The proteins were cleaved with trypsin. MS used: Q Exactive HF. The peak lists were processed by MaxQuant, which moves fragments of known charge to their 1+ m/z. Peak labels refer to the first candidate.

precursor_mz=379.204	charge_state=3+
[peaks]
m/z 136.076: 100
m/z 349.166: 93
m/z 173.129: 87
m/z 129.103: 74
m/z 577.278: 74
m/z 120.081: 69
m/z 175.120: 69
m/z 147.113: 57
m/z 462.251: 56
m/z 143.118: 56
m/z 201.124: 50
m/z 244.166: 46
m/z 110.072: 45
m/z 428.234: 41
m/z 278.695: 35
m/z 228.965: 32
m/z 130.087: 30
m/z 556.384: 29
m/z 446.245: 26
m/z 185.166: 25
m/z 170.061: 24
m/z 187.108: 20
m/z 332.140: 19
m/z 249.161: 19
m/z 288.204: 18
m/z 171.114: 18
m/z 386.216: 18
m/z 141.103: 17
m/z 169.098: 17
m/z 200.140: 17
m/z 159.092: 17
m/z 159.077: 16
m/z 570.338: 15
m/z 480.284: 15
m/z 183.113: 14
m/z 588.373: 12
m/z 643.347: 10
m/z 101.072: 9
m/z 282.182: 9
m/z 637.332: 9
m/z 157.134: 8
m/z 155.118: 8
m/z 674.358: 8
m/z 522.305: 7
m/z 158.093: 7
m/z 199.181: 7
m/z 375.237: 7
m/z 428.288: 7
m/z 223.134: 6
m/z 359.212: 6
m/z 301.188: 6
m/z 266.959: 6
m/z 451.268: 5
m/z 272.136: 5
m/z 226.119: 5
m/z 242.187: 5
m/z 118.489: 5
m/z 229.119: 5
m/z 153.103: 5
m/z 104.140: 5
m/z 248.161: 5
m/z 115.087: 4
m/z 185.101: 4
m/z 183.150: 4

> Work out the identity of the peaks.
175.120 → y1 +R
349.166 → y2 +C(+71.04)
462.251 → y3 +I
577.278 → y4 +D
359.212 → b3 +KMV
446.245 → b4 +S
674.358 → b6 +LD
158.093 → y1-NH3
332.140 → y2-NH3
428.234 → b4-H2O

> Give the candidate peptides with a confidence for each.
KMVSLDIC(+71.04)R
Estimated probability: 90%